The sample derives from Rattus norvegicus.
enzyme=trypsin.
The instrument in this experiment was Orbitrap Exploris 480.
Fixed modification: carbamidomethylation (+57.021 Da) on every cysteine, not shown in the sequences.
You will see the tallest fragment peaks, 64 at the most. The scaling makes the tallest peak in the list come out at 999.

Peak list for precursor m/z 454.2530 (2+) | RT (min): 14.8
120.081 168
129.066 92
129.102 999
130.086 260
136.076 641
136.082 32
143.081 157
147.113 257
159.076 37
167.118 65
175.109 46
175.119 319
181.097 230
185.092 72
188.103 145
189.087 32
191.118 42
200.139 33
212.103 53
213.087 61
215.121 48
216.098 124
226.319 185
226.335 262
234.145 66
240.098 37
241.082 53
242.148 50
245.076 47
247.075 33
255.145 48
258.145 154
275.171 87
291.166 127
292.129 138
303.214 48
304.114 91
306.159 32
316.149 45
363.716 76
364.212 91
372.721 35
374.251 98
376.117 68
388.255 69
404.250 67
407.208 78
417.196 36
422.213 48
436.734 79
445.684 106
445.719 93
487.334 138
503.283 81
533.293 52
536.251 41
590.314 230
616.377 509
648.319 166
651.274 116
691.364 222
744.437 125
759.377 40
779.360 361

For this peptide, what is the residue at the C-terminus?
Arginine (R).

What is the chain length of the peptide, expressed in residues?
Length: 7 residues.

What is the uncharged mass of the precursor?
906.491 Da, which is the difference m/z − 1.00728 multiplied by 2.

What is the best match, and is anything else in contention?
YQEIAKR (probable); YQEAIRK (outside chance)

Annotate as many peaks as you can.
immonium Y (136.076); y1+ (175.119); b2+ (292.129); y2+ (303.214); y6-H2O++ (363.716); y6-NH3++ (364.212); y6++ (372.721); y3+ (374.251); y4+ (487.334); y5+ (616.377); y6+ (744.437)
Looks chimeric with: KMDELGSK (2+), giving y1+ (147.113); y2+ (234.145); y3+ (291.166); y4+ (404.250); y5+ (533.293); y6+ (648.319); y7+ (779.360)